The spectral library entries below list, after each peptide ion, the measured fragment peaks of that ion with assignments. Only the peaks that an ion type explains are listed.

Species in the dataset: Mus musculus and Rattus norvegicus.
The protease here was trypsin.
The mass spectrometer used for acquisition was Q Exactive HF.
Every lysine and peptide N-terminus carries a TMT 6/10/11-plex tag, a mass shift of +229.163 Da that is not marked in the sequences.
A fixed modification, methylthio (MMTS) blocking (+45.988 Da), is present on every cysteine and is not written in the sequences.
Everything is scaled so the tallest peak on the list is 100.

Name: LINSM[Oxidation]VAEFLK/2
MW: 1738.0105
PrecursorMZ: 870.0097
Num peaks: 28
120.080 3 imm(F)
230.169 50 whole tag
315.257 18 a1
343.252 23 b1
376.273 10 y1
428.341 5 a2
456.336 10 b2
489.356 3 y2
542.381 1 a3
570.378 6 b3
629.414 3 a4
636.424 4 y3
657.408 5 b4
740.447 4 b5-CH4SO
765.463 3 y4
804.441 1 b5
836.503 3 y5
838.009 100 precursor-CH4SO++
861.002 1 precursor-H2O++
861.497 3 precursor-NH3++
935.569 1 y6
1039.589 4 b8-CH4SO
1105.630 1 y8-CH4SO
1186.652 1 b9-CH4SO
1219.684 4 y9-CH4SO
1283.674 1 y9
1332.764 3 y10-CH4SO
1396.770 3 y10
Estimated probability: 99%

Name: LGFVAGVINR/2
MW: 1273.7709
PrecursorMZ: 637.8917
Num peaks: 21
112.086 8 imm(R-NH3)
120.080 29 imm(F)
158.091 10 y1-NH3
175.118 29 y1
228.133 13 internal VAG
230.169 100 whole tag
272.134 14 y2-NH3
315.257 12 a1
343.252 22 b1
400.273 27 b2
519.347 11 a3
547.341 27 b3
618.412 4 a4
629.376 15 y6
646.409 18 b4
717.446 13 b5
728.436 10 y7
774.467 25 b6
873.535 18 b7
932.526 24 y9
1100.658 7 b9
Estimated probability: 99%

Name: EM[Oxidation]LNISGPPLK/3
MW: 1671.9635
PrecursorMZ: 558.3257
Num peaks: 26
155.081 11 internal GP
230.169 72 whole tag
293.708 29 y3++
331.215 18 a1
342.234 66 y4++
359.210 58 b1
376.273 65 y1
442.247 26 b2-CH4SO
489.357 50 y2
506.246 47 b2
555.330 11 b3-CH4SO
586.409 100 y3
591.336 5 a3
619.323 21 b3
669.372 30 b4-CH4SO
683.461 33 y4
733.370 51 b4
740.483 28 y5
782.458 8 b5-CH4SO
818.463 4 a5
827.517 18 y6
846.457 10 b5
926.511 13 b7-CH4SO
933.491 12 b6
972.496 7 b7-H2O
990.507 18 b7
Estimated probability: 99%

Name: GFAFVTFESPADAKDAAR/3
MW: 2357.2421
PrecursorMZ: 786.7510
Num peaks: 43
120.080 100 imm(F)
158.091 11 y1-NH3
175.118 36 y1
191.117 9 internal FA-CO
219.112 9 internal FA
221.127 15 internal TF-CO
229.128 7 y2-NH3
230.169 72 whole tag
246.154 4 y2
249.122 9 internal TF
259.195 12 a1
284.122 11 internal PAD
287.190 38 b1
317.191 56 y3
406.263 35 a2
430.759 59 y6++
432.218 5 y4
434.257 60 b2
477.300 24 a3
505.294 73 b3
544.326 14 internal DAK
572.317 17 y9++
615.833 27 y10++
624.367 25 a4
652.362 55 b4
723.434 5 a5
751.430 32 b5
780.748 9 precursor-H2O+++
804.412 5 y13++
804.915 8 y13++ isotope
827.440 6 internal PADAKD
834.470 10 b6-H2O
852.477 22 b6
860.510 11 y6
962.996 6 y16++
999.548 6 b7
1021.530 22 b15++
1128.589 14 b8
1143.625 22 y9
1215.615 7 b9
1230.662 9 y10
1498.731 10 b12
1607.821 5 y13
Estimated probability: 99%

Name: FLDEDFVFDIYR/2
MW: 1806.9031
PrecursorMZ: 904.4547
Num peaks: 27
112.086 10 imm(R-NH3)
120.080 82 imm(F)
136.075 42 imm(Y)
157.107 4 y1-H2O
158.091 27 y1-NH3
175.118 73 y1
201.122 10 internal LD-CO
217.081 7 internal DE-CO
229.117 6 internal LD
230.169 100 whole tag
235.106 7 internal DF-CO
245.075 10 internal DE
263.101 10 internal DF
321.153 21 y2-NH3
338.181 6 y2
349.240 19 a1
377.236 34 b1
451.263 60 y3
490.318 21 b2
605.345 43 b3
849.413 47 b5
959.492 31 y7
996.476 21 b6
1203.562 20 y9
1357.639 26 b9
1358.644 27 b9 isotope
1431.672 16 y11
Estimated probability: 99%